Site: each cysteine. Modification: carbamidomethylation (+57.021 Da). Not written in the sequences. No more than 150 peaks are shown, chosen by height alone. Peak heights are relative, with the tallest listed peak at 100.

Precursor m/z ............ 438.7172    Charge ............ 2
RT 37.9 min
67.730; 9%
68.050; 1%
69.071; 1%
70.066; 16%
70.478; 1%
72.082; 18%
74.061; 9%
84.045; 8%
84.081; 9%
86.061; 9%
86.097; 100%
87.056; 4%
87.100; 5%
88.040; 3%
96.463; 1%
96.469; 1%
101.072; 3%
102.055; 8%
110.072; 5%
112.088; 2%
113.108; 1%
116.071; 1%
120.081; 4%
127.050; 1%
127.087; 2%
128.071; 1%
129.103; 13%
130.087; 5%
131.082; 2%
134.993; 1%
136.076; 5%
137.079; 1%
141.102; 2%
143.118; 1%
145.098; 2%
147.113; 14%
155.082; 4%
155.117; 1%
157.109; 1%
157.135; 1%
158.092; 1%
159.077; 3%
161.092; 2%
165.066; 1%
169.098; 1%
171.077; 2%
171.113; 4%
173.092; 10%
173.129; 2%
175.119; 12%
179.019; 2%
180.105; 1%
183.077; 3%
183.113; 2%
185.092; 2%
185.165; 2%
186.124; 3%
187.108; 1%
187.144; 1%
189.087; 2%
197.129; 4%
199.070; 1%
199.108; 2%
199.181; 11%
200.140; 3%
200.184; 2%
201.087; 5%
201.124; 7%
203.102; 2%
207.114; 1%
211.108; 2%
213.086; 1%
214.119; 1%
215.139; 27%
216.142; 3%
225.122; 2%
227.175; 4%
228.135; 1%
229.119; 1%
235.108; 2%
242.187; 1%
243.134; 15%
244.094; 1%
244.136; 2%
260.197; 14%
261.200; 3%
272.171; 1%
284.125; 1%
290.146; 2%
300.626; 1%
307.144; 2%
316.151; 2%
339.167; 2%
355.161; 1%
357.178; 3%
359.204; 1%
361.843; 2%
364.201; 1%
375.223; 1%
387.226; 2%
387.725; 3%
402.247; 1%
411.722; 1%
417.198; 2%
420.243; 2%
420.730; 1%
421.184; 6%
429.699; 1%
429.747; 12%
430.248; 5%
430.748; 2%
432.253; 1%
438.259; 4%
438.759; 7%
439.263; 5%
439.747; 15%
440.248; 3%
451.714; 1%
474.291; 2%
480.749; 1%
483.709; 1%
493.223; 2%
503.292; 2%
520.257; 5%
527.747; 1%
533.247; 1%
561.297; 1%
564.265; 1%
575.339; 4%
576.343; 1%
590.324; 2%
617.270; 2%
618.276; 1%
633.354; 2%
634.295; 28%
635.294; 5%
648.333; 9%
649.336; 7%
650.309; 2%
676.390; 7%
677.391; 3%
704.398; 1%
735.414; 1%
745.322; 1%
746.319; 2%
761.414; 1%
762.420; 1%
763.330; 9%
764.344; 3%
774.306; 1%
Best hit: LENVMDR [very high]
Modifications: none; Molecular formula: C35H61N11O13S; Monoisotopic mass: 875.4171 Da; Error: +3.1 ppm; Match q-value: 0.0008; Protein match: Isoleucine--tRNA ligase, cytoplasmic (WBGene00091800, A0A2A6C4Q8); Location: 686-692; Protein's organism: Pristionchus pacificus; Precursor neutral mass: 875.420 Da
Explained peaks: 72.082 Imm-V, 84.045 Imm-E-H2O, 86.097 Imm-L/I, 87.056 Imm-N, 87.100 Imm-L/I 13C, 88.040 Imm-D, 102.055 Imm-E, 112.088 Imm-R-NH3, 157.109 y1-H2O, 158.092 y1-NH3, 175.119 y1, 186.124 internal NV-CO, 214.119 internal NV, 215.139 a2, 216.142 a2 13C, 225.122 b2-H2O, 243.134 b2, 244.094 internal EN, 244.136 b2 13C, 290.146 y2, 339.167 b3-H2O, 357.178 b3, 421.184 y3, 520.257 y4, 617.270 y5-NH3, 618.276 y5-NH3 13C, 634.295 y5, 635.294 y5 13C, 745.322 y6-H2O, 746.319 y6-NH3, 763.330 y6

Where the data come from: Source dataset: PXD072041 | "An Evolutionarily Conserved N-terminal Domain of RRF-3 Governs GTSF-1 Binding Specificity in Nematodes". The study covers Caenorhabditis briggsae and Pristionchus pacificus. The protease used was trypsin. MS instrument: Q Exactive Plus | fragmentation: HCD.